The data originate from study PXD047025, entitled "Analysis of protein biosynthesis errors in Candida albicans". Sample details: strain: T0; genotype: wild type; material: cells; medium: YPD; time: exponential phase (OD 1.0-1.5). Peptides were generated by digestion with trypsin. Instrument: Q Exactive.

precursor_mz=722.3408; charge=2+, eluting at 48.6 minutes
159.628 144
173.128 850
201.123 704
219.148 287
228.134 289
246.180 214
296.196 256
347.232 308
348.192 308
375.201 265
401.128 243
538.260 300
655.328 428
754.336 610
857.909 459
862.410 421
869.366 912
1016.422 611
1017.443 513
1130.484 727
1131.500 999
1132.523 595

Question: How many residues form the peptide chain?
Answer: Residues: 12.

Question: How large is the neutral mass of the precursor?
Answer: With 1.00728 as the proton mass, (m/z − 1.00728) × 2 = 1442.667 Da.

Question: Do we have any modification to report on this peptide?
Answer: None.

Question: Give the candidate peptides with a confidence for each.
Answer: LSLNFDESYNNK
How sure: 0.99
Not ruled out: none found

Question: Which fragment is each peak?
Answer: 375.201 y3, 538.260 y4, 754.336 y6, 869.366 y7, 1016.422 y8, 1130.484 y9, 201.123 b2, 296.196 b3-H2O, 173.128 a2, 228.134 internal-LN

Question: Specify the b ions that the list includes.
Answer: b2.

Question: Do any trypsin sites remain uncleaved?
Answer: There are none.